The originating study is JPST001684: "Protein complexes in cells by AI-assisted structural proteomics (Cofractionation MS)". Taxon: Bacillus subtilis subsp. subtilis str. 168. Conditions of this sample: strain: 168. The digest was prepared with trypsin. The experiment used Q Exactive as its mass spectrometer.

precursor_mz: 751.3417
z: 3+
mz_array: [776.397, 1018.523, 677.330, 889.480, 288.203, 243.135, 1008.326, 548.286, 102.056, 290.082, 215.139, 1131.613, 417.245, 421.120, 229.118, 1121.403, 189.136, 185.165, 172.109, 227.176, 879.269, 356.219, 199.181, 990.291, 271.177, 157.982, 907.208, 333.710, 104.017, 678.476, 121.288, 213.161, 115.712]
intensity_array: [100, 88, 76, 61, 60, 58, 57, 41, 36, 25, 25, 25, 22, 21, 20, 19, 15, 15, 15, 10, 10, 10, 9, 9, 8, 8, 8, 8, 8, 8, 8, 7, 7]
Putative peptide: C[+71.0371]DMVDDEELLELVEMEVR[+14.0157]
Estimated confidence: 0.40
Measured neutral mass: 2251.003 Da
Interpreted peaks: imm E = 102.056, y1-NH3 = 172.109, int LV-CO = 185.165, y1 = 189.136, int LL-CO = 199.181, int LV = 213.161, int EL-CO = 215.139, int LL = 227.176, int VE = 229.118, int EL = 243.135, y2-NH3 = 271.177, y2 = 288.203, b2 = 290.082, int ELL = 356.219, y3 = 417.245, b3 = 421.120, y4 = 548.286, y5 = 677.330, y6 = 776.397, y7 = 889.480, b8 = 1008.326, y8 = 1018.523, b9 = 1121.403, y9 = 1131.613